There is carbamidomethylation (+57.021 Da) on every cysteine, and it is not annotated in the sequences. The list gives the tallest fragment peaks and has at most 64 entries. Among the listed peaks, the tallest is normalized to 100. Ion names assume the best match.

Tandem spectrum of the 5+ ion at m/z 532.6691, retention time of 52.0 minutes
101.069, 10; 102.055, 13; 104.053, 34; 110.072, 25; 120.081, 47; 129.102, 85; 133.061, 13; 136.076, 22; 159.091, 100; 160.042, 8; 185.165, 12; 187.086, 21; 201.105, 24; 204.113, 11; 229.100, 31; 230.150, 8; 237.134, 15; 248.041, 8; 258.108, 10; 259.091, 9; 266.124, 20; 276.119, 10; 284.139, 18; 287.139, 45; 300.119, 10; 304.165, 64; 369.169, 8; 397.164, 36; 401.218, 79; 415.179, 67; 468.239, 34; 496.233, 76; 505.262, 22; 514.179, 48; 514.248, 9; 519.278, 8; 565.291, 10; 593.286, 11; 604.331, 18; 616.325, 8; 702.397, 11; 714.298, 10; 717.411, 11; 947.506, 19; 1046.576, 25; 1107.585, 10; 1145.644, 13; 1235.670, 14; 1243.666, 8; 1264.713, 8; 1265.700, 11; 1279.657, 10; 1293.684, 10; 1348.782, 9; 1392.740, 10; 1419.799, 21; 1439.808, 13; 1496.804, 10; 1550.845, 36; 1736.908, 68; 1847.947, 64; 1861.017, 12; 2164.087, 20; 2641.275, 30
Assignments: [(496.233, "b5+"), (1736.908, "y15+"), (1847.947, "y16-NH3+"), (397.164, "b4+"), (1550.845, "y13+"), (468.239, "a5+"), (104.053, "imm(M)"), (110.072, "imm(H)"), (505.262, "y4+"), (1419.799, "y12+"), (266.124, "b3+"), (2164.087, "y19+"), (604.331, "y5+"), (102.055, "imm(E)"), (717.411, "y6+"), (593.286, "b6+"), (565.291, "a6+"), (276.119, "y2+"), (300.119, "int. PSD"), (1107.585, "y9+"), (258.108, "y2-H2O+"), (259.091, "y2-NH3+"), (369.169, "a4+"), (519.278, "int. KMMK")]
Proposed peptide: AGHMVPSDQGEMALKMMKLVTKQE (almost certain)
PTMs: none
Molecular formula: C112H191N31O35S4
Calculated monoisotopic mass: 2658.3002 Da
Error: +3.4 ppm
Matched intensity: 37%
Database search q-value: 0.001
Protein: Retinoid-inducible serine carboxypeptidase (Scpep1, Q920A5)
Precursor neutral mass: 2658.309 Da
Residues the ladder does not order: A1-H3, S7-Q9, G10-E11, A13-K15, M16-K18, T21-K22, Q23-E24

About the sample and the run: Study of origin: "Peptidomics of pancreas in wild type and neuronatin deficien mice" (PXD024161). The sample was obtained from Mus musculus. Take into account that no protease digestion was applied to these peptides. Instrument = Q Exactive.